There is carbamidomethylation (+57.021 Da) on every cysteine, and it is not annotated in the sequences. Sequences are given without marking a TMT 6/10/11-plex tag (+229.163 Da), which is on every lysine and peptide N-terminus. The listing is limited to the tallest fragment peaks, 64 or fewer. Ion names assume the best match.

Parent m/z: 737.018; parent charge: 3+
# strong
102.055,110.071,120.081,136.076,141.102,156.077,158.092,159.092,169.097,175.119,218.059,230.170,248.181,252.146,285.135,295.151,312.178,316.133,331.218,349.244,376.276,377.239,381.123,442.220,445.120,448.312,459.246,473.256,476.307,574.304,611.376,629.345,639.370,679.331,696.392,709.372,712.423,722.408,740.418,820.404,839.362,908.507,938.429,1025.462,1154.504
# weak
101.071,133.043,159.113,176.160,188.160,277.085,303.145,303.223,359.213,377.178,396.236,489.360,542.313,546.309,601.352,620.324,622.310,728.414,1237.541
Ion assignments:
- 175.12: y1 +R
- 312.18: y2 +H
- 459.25: y3 +F
- 622.31: y4 +Y
- 679.33: y5 +G
- 839.36: y6 +C
- 938.43: y7 +V
- 1025.46: y8 +S
- 1154.50: y9 +E
- 377.24: b1 +F
- 476.31: b2 +V
- 639.37: b3 +Y
- 740.42: b4 +T
- 908.51: b6 +PA
- 158.09: y1-NH3
- 295.15: y2-NH3
- 442.22: y3-NH3
- 303.15: y4-NH3++
- 1237.54: y10-CH4SO
- 722.41: b4-H2O
- 349.24: a1
- 448.31: a2
- 611.38: a3
- 712.42: a4
- 141.10: PA-CO internal
- 169.10: PA internal
- 218.06: CG internal
- 277.09: M(ox)E internal
- 285.14: FH internal
- 316.13: PAM(ox) internal
- 381.12: CGY internal
- 102.06: E immonium
- 110.07: H immonium
- 120.08: F immonium
- 133.04: C(cam) immonium
- 136.08: Y immonium
- 230.17: intact tag
First choice: FVYTPAM(ox)ESVCGYFHR (99%)
Theoretical neutral mass: 2208.0335 Da
Backbone bonds with an ion: 14 of 15
Protein's organism: Homo sapiens
Precursor neutral mass: 2208.032 Da
Stretches of unproven order: P5-A6

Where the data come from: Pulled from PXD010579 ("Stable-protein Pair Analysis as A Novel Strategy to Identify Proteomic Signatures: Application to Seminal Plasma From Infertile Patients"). The sample is from Homo sapiens. Cell-free seminal plasma; reduction with TCEP, alkylation with IAA, acetone precipitation, trypsin digestion; TMT 10-plex labelling, C18 clean-up; nano-LC C18 320 min gradient on LTQ-Orbitrap Velos, positive mode, top-50 HCD MS2. The sample: material: seminal plasma. The proteins underwent trypsin digestion. Peptides were fragmented with HCD and the spectra were recorded on LTQ Orbitrap Velos.